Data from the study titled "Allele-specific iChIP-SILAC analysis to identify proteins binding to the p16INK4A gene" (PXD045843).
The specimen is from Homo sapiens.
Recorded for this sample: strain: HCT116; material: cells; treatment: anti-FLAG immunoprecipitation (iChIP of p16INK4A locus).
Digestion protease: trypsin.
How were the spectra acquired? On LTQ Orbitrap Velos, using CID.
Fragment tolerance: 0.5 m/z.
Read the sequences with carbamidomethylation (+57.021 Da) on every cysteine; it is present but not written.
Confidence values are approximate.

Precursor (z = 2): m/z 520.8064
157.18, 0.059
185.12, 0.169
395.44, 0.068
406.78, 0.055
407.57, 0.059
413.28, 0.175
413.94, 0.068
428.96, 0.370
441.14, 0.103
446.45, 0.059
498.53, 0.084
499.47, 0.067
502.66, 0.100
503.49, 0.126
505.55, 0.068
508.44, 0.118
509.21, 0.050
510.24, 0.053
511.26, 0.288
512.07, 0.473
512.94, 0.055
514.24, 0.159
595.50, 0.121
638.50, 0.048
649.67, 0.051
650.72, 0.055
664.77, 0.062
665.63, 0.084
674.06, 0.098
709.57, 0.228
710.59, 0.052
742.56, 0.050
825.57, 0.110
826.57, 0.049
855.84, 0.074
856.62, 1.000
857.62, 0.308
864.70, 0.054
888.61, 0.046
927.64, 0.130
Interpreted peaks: 856.62 [y(7)], 512.07 [precursor-H2O^2], 428.96 [y(7)^2], 857.62 [y(7)+i], 709.57 [y(6)], 185.12 [b(2)], 927.64 [y(8)], 595.50 [y(5)], 508.44 [y(4)], 395.44 [y(3)], 446.45 [b(4)], 157.18 [a(2)], 710.59 [y(6)+i], 742.56 [b(7)-NH3], 888.61 [b(8)]
Candidate peptides:
  LAFNSLLEK[+6.0201] (almost certain)
Elemental formula: C42[13C]6H79N11O14; Theoretical neutral mass: 1039.6009 Da; Error: -2.6 ppm; Matched intensity: 60%; Bond coverage: 7 of 8; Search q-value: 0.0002; Protein: Pre-mRNA-processing factor 40 homolog A (PRPF40A, O75400)